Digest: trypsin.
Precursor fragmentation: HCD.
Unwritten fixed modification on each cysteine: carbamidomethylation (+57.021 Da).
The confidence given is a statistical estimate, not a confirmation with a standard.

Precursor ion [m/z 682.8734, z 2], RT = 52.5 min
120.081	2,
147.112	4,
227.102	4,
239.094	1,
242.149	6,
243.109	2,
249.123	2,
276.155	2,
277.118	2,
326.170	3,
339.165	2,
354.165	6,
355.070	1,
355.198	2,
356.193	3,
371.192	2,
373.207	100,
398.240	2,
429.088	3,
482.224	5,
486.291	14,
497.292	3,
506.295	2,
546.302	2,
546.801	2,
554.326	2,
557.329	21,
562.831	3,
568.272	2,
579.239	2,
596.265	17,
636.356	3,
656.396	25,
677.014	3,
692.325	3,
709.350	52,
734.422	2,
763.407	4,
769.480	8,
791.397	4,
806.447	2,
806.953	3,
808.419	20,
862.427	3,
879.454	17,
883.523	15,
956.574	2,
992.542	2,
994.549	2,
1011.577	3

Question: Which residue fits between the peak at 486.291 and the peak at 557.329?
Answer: gap=71.038; residue=alanine (A); residue mass=71.037

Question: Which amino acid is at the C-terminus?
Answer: Lysine (K).

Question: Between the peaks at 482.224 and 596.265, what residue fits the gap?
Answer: The residue matching the gap of 114.041 is asparagine (N), residue mass 114.043.

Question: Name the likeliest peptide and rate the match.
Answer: (-17.03)-QELQNLVAIPEK
Certainty: almost certain

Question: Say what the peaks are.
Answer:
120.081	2 [none],
147.112	4 [y1],
227.102	4 [internal PE],
239.094	1 [none],
242.149	6 [internal LQ],
243.109	2 [internal QN],
249.123	2 [none],
276.155	2 [y2],
277.118	2 [none],
326.170	3 [a3],
339.165	2 [none],
354.165	6 [b3],
355.070	1 [none],
355.198	2 [y3-H2O],
356.193	3 [internal LQN],
371.192	2 [internal ELQ],
373.207	100 [y3],
398.240	2 [internal NLVA],
429.088	3 [none],
482.224	5 [b4],
486.291	14 [y4],
497.292	3 [y9-H2O^2],
506.295	2 [y9^2],
546.302	2 [none],
546.801	2 [none],
554.326	2 [y10-NH3^2],
557.329	21 [y5],
562.831	3 [y10^2],
568.272	2 [a5],
579.239	2 [b5-NH3],
596.265	17 [b5],
636.356	3 [none],
656.396	25 [y6],
677.014	3 [none],
692.325	3 [b6-NH3],
709.350	52 [b6],
734.422	2 [none],
763.407	4 [none],
769.480	8 [y7],
791.397	4 [b7-NH3],
806.447	2 [none],
806.953	3 [none],
808.419	20 [b7],
862.427	3 [b8-NH3],
879.454	17 [b8],
883.523	15 [y8],
956.574	2 [none],
992.542	2 [b9],
994.549	2 [y9-NH3],
1011.577	3 [y9]

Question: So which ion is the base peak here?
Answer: Assignment for m/z 373.207: y3, i.e. the last 3 residues (PEK), charge 1+.

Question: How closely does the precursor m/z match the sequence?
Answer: The calculated m/z comes out at 682.8746, for an error of -1.8 ppm.